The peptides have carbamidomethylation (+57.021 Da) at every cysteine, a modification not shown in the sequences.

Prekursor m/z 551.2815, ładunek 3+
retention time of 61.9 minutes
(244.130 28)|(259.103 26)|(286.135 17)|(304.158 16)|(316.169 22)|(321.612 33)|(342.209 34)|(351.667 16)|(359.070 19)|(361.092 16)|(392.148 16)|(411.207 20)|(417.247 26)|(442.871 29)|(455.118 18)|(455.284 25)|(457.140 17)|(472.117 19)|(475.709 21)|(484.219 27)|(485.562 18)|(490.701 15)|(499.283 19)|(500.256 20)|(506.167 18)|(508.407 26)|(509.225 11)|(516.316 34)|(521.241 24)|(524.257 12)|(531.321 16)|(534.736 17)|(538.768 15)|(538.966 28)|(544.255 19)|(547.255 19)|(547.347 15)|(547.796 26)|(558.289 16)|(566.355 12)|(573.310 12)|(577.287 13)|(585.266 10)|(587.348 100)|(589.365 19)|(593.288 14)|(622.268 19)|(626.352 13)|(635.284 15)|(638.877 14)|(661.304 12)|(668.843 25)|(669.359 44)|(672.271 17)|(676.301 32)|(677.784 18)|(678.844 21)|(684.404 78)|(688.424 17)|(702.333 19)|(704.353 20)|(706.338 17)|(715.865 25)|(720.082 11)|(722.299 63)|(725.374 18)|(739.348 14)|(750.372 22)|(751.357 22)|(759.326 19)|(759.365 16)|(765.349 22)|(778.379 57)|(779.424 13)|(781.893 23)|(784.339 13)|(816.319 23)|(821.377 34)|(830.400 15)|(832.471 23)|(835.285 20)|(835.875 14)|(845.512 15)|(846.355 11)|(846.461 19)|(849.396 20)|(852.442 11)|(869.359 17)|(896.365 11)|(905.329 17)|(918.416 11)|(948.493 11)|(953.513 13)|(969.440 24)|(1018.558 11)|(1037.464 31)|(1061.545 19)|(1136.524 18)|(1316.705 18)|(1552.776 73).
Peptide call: VSEFDKDFPAVIQ[+0.9840]R
Estimated probability: 98%
Alternative assignments: none
Mods: deamidation on Q13
Molecular formula: C75H114N18O24
Backbone bonds with an ion: 9 of 13
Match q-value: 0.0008
Protein: Dihydrolipoyl dehydrogenase (SAMN05444388_102205, A0A1M5IQ39)
Measured neutral mass: 1650.823 Da
Stretches of unproven order: S2-E3, F4-K6, Q13-R14
Ion assignments:
y2+	304.16
y3+	417.25
y4+	516.32
y5+	587.35
y6+	684.40
y11++	668.84
y13+	1552.78
b6+	706.34
b7+	821.38
b10+	1136.52
y4-NH3+	499.28
b8-H2O++	475.71
internal EFD	392.15

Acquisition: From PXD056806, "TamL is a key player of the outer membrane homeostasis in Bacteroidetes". Material from Flavobacterium johnsoniae was analysed. The study asks what the TamA-like lipoprotein TamL does in the Bacteroidota Flavobacterium johnsoniae, using an IPTG-controlled TamL depletion strain. Cells were grown with IPTG (TamL expressed) or without it (TamL depleted), and outer membrane fractions and outer membrane vesicles were compared by label-free proteomics, with lipidomics and pull-downs as further analyses. Recorded for this sample: medium: CYE medium. Peptides were produced with trypsin as the protease. Instrument used: timsTOF Pro.